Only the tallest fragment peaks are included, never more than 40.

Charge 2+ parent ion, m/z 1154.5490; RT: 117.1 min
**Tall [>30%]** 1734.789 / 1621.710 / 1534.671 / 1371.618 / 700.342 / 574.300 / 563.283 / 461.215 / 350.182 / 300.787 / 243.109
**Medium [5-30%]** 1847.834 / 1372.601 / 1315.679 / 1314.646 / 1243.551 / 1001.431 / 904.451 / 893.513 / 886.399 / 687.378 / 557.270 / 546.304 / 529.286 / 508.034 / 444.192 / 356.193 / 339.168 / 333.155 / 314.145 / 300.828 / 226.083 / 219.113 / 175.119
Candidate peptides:
1. FANQILSYGAELDADHPGFKD | very strong
Modifications: none
Elemental formula: C104H150N26O34
Mass error: +1.2 ppm
Share of listed intensity explained: 73%
Cleavages seen: 12 of 20
Protein match: Phenylalanine-4-hydroxylase (Pah, P04176)
Location: 131-151
Specificity: one end was not made by the enzyme
Peak labels: 219.11 is b2 | 243.11 is int. NQ | 314.15 is int. ANQ | 333.16 is b3 | 356.19 is int. NQI | 444.19 is b4-NH3 | 461.22 is b4 | 546.30 is a5 | 557.27 is b5-NH3 | 563.28 is y5 | 574.30 is b5 | 687.38 is b6 | 700.34 is y6 | 886.40 is y8 | 1001.43 is y9 | 1243.55 is y11 | 1371.62 is y13 | 1534.67 is y14 | 1621.71 is y15 | 1734.79 is y16

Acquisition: The sample material stems from Rattus norvegicus. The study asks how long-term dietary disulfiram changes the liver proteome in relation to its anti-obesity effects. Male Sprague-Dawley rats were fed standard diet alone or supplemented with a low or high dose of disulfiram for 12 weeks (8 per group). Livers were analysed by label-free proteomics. The sample: strain: Sprague-Dawley; material: liver; treatment: disulfiram; dose: 100 mg/kg body weight; medium: standard diet; time: 12 weeks. Protease for the digest: trypsin. The spectra come from Q Exactive, and fragmentation was by HCD.